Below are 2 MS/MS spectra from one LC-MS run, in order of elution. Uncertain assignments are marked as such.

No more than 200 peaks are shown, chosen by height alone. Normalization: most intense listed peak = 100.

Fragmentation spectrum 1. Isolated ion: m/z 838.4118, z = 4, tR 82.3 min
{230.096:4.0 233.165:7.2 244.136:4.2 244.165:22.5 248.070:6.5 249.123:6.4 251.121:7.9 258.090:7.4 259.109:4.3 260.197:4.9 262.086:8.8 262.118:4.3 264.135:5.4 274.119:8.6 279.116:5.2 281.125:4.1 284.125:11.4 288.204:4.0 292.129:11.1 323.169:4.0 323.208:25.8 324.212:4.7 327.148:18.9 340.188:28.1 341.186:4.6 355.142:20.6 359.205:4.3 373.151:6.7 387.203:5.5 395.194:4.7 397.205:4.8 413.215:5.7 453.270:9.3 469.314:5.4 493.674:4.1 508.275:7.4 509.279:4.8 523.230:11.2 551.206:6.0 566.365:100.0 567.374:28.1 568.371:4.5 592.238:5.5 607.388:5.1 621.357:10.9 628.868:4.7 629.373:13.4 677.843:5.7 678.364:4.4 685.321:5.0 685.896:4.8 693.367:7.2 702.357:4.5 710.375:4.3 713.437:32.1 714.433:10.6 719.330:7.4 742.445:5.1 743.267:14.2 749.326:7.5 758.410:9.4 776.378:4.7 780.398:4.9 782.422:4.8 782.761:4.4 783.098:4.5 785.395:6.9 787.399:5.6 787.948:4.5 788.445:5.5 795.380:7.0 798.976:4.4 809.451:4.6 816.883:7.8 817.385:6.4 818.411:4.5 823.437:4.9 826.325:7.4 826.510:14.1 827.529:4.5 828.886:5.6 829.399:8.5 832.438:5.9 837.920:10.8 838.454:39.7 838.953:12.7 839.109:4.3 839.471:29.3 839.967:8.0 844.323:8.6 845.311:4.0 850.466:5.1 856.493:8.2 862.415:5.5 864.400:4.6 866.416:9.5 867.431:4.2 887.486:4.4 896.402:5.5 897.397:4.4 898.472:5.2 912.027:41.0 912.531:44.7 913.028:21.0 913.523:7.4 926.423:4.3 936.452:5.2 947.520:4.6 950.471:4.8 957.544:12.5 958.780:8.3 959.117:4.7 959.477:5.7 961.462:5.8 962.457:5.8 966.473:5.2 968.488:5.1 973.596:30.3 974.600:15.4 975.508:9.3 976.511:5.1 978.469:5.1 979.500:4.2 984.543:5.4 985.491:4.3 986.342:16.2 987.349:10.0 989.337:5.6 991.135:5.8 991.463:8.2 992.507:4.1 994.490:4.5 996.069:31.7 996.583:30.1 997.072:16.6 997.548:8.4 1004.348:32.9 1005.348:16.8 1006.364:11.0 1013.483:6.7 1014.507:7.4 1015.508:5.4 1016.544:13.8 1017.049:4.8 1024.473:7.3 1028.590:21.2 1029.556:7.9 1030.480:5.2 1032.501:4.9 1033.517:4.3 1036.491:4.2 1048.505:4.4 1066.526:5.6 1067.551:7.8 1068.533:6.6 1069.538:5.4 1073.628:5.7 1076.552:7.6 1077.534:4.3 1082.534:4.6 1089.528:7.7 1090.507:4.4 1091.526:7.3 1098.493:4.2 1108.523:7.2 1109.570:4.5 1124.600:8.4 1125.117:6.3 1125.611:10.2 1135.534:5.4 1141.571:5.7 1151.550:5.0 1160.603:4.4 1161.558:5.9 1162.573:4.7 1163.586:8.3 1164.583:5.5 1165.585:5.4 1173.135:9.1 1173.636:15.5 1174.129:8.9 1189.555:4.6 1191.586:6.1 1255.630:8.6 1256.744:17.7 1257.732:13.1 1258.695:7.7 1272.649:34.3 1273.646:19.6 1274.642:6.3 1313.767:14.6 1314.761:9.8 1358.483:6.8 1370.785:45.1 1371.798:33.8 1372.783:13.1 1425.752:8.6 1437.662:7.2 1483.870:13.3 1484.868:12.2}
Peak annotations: y2 at 244.17 | y4 at 469.31 | y5 at 566.37 | y6 at 713.44 | y7 at 826.51 | y8 at 973.60 | y11 at 1256.74 | y11(2+) at 628.87 | y12 at 1313.77 | y13 at 1370.79 | y13(2+) at 685.90 | y14 at 1483.87 | y14(2+) at 742.45 | y15(2+) at 798.98 | y17(2+) at 912.03 | y19(2+) at 996.07 | y21(2+) at 1124.60 | y22(2+) at 1173.14 | y22(3+) at 782.42 | b2 at 248.07 | b5 at 592.24 | b6(2+) at 373.15 | b26(3+) at 961.46 | b28(3+) at 1036.49 | b8-NH3 at 989.34 | internal PPK at 323.21 | internal PEL at 340.19 | internal C[Carbamidomethyl]PP at 355.14 | internal PAPE at 395.19 | internal PELL at 453.27 | internal PAPEL at 508.28 | internal PPC[Carbamidomethyl]PA at 523.23 | internal PAPELL at 621.36 | internal PPK iso1 at 324.21 | internal PAPEL iso1 at 509.28 | y22(3+) iso1 at 782.76 | y22(3+) iso2 at 783.10 | y17(2+) iso1 at 912.53 | y17(2+) iso2 at 913.03 | y17(2+) iso3 at 913.52 | y8 iso1 at 974.60 | y22(2+) iso1 at 1173.64 | y22(2+) iso2 at 1174.13 | y12 iso1 at 1314.76 | y13 iso1 at 1371.80 | y14 iso1 at 1484.87
Potential peptides:
1. SC[Carbamidomethyl]DKTH[Oxidation]TC[Carbamidomethyl]PPC[Carbamidomethyl]PAPELLGGPSVFLFPPKPK | more likely than not

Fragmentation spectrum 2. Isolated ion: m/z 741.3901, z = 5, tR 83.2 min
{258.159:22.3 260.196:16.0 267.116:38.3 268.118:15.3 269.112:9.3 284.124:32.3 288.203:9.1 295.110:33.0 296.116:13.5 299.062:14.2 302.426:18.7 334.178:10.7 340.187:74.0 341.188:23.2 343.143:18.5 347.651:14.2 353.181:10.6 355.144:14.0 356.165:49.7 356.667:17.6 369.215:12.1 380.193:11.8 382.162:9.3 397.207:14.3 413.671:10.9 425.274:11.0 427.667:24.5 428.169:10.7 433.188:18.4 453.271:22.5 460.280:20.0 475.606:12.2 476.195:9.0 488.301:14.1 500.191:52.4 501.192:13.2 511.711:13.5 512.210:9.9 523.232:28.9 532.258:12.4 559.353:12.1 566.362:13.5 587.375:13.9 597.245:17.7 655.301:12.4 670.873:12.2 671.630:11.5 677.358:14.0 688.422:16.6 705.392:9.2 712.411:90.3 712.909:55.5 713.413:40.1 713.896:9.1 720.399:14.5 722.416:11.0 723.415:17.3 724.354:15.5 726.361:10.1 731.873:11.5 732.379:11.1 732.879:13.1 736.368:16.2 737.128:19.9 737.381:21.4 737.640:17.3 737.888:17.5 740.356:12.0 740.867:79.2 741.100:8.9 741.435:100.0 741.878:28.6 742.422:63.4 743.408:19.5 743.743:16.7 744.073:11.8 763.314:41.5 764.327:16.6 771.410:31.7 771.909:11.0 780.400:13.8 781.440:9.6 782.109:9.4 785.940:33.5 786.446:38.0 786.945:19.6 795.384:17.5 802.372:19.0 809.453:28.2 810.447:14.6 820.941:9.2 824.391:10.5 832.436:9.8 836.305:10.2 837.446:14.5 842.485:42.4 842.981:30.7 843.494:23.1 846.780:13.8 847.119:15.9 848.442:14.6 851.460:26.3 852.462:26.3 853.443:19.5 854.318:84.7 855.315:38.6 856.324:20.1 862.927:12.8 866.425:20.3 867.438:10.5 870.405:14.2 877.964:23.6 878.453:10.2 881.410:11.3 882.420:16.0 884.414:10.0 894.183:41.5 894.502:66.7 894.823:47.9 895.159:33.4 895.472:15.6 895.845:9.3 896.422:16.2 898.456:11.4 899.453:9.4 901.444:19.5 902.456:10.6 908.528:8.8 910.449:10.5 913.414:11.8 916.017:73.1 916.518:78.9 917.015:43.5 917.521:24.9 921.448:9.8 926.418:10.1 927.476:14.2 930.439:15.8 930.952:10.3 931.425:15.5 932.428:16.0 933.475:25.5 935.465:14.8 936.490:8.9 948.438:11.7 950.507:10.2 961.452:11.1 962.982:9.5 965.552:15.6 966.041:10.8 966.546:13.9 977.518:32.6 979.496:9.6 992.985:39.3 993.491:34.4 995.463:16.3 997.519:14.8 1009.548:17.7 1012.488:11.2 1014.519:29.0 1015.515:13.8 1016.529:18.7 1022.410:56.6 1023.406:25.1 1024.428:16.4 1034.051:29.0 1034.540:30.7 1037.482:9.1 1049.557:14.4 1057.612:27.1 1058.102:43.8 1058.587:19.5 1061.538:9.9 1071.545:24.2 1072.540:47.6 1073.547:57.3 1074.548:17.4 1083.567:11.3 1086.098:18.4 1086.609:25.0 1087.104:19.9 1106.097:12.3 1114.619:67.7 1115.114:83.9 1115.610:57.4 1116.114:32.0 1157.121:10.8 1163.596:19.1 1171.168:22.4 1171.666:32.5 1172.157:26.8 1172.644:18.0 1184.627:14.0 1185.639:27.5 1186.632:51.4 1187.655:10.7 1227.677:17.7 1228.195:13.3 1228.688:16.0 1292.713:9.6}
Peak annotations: y6 at 720.40 | y12(3+) at 475.61 | y13(2+) at 786.45 | y16(2+) at 966.04 | y18(2+) at 1058.10 | y21(3+) at 781.44 | y22(2+) at 1228.20 | y23(2+) at 1292.71 | y24(3+) at 894.50 | b4 at 500.19 | b5 at 597.25 | b6(2+) at 347.65 | b7 at 854.32 | b7(2+) at 427.67 | b8(2+) at 476.20 | b9 at 1022.41 | b9(2+) at 511.71 | y20-H2O(2+) at 1106.10 | b7-H2O at 836.31 | b7(2+) iso1 at 428.17 | b4 iso1 at 501.19 | b9(2+) iso1 at 512.21 | y13(2+) iso1 at 786.95 | b7 iso1 at 855.32 | b7 iso2 at 856.32 | y16(2+) iso1 at 966.55 | b9 iso1 at 1023.41 | y22(2+) iso1 at 1228.69
Potential peptides:
1. THTC[Carbamidomethyl]PPC[Carbamidomethyl]PAPELLGGPSVFLFPPKPK[Trimethyl]DTLMISR | less likely
2. THTC[Carbamidomethyl]PPC[Carbamidomethyl]PAPELLGGPSVFLFPPK[Trimethyl]PKDTLMISR | less likely

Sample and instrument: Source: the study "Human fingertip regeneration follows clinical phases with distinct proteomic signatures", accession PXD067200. The analysed material came from Homo sapiens. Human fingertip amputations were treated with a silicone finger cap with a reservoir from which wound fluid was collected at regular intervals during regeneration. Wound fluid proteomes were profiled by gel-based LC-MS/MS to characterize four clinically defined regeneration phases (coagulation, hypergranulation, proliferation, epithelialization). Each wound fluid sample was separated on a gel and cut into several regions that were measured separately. The sample: material: wound fluid; clinical group: fingertip amputation wound; treatment: silicone finger cap. Digestion of the proteins employed trypsin. The experiment used Q Exactive HF as its mass spectrometer.